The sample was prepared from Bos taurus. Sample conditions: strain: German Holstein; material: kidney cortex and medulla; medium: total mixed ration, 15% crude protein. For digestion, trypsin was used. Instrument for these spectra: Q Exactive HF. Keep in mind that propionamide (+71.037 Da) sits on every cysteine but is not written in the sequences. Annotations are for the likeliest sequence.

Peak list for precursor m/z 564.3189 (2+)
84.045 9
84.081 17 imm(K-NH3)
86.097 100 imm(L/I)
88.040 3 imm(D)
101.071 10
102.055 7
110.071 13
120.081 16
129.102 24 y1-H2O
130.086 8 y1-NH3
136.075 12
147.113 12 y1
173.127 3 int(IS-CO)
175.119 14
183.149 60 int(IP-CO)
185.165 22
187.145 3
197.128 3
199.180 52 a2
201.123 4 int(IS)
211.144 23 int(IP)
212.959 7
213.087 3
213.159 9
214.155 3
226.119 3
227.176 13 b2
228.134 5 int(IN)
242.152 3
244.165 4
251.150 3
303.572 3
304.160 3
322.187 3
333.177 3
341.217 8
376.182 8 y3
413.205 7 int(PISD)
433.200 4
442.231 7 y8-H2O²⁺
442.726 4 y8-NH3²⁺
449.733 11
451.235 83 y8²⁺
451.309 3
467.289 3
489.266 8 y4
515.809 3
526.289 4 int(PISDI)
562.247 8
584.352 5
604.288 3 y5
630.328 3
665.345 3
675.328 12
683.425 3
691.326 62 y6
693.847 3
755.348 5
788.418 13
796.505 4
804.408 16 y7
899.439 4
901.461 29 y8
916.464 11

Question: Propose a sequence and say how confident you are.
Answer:
1) LIPISDINDK - high
Likely also present: LVQLLEEER [z=2] - y1 175.119, b2 213.159, y2 304.160, b3 341.217, y3 433.200, y4 562.247, y5 675.328, y6 788.418